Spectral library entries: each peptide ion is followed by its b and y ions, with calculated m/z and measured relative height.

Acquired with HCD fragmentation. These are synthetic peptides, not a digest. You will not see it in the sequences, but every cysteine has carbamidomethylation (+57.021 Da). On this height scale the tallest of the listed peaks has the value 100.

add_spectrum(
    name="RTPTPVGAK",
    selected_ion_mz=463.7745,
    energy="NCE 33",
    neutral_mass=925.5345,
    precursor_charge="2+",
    masses=[147.113,218.150,275.171,277.158,355.203,355.209,456.257,471.293,652.378,669.393,709.399,770.441,780.436],
    heights=[100,41,72,18,16,16,74,31,48,14,100,17,60],
    ion=["y1","y2","y3","b5++","b7++","b3","b4","y5","b6","y7","b7","y8","b8"]
)

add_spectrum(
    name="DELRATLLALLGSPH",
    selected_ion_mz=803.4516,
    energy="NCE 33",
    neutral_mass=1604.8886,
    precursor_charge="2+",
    masses=[156.077,245.077,253.130,340.162,358.161,397.183,400.219,456.761,492.280,510.267,514.262,548.822,585.299,605.364,623.351,624.875,633.874,681.417,686.347,694.388,725.917,745.938,799.431,807.472,912.515,920.556,983.552,1021.604,1092.641,1096.636,1209.720,1248.742,1266.742,1353.774,1450.826],
    heights=[36,2,100,6,1,13,1,3,8,7,2,3,1,1,2,1,1,5,1,2,1,2,2,1,4,1,10,1,1,10,6,1,6,20,1],
    ion=["y1","b2","y2","y3","b3","y4","b7++","b8++","b9++","y5","b4","b10++","b5","b11++","y6","y12++","b12++","y13++","b6","y7","b14++","y14++","b7","y8","b8","y9","b9","y10","y11","b10","b11","y12","b12","b13","b14"]
)

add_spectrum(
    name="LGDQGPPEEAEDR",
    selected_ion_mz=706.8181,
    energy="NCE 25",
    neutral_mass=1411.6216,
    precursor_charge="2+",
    masses=[171.113,175.119,286.140,290.146,414.198,419.188,423.185,471.220,471.712,490.226,500.223,564.252,568.273,619.268,621.765,650.276,665.325,748.311,794.368,845.364,923.411,942.416,994.448,999.438,1123.490,1127.496,1238.517,1242.523,1299.545],
    heights=[4,7,12,10,28,8,1,25,47,14,6,14,3,11,8,9,1,4,3,24,4,100,2,86,3,3,2,1,4],
    ion=["b2","y1","b3","y2","b4","y3","y7++","b5","y8++","y4","y9++","y10++","b6","y5","y11++","y12++","b7","y6","b8","y7","b9","y8","b10","y9","b11","y10","b12","y11","y12"]
)

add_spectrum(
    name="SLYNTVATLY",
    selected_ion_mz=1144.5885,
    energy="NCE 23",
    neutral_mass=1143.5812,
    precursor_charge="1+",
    masses=[201.123,295.165,364.187,396.213,467.250,478.230,566.318,579.277,667.366,678.346,749.383,781.409,850.430,944.472,963.515],
    heights=[1,1,3,2,3,12,12,36,10,88,66,7,91,8,100],
    ion=["b2","y2","b3","y3","y4","b4","y5","b5","y6","b6","b7","y7","b8","y8","b9"]
)

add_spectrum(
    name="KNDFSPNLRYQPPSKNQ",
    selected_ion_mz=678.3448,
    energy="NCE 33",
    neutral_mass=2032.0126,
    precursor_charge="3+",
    masses=[147.076,195.111,243.145,261.119,335.680,358.172,389.214,476.246,505.241,536.780,573.299,592.273,618.312,670.352,682.341,721.381,730.868,764.897,779.394,822.910,838.431,886.958,895.945,943.979,952.966,1072.553,1363.675],
    heights=[86,12,20,61,4,23,17,4,6,9,19,10,20,100,39,27,12,13,5,29,13,17,10,7,16,3,8],
    ion=["y1","y3++","b2","y2","y6++","b3","y3","y4","b4","b9++","y5","b5","b10++","y6","b11++","y12++","b12++","y13++","b13++","b14++","y14++","b15++","y15++","b16++","y16++","b9","b11"]
)